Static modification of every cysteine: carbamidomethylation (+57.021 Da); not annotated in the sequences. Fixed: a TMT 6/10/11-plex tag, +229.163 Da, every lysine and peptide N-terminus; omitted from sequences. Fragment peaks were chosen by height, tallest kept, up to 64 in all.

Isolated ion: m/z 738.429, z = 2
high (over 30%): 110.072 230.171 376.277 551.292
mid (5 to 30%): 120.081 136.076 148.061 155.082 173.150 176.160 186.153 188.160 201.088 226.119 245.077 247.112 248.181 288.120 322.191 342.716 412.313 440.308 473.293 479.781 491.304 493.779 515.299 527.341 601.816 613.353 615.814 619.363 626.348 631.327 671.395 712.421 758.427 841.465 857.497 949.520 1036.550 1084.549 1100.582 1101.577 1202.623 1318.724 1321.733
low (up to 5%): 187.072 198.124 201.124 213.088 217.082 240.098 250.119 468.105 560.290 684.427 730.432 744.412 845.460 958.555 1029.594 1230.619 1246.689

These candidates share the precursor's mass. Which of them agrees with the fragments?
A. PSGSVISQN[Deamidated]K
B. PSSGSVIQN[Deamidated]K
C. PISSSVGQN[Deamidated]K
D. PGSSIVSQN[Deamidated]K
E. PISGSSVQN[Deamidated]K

Option E. Matched b and y ions stand at 5 for A, 6 for B, 9 for C, 6 for D and 11 for E.

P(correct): 0.95
Fragment assignments:
m/z 376.277: y1
m/z 491.304: y2
m/z 619.363: y3
m/z 949.520: y7
m/z 1036.550: y8
m/z 440.308: b2
m/z 527.341: b3
m/z 671.395: b5
m/z 758.427: b6
m/z 857.497: b7
m/z 1100.582: b9
m/z 473.293: y2-H2O
m/z 412.313: a2
m/z 730.432: a6
m/z 230.171: tag ion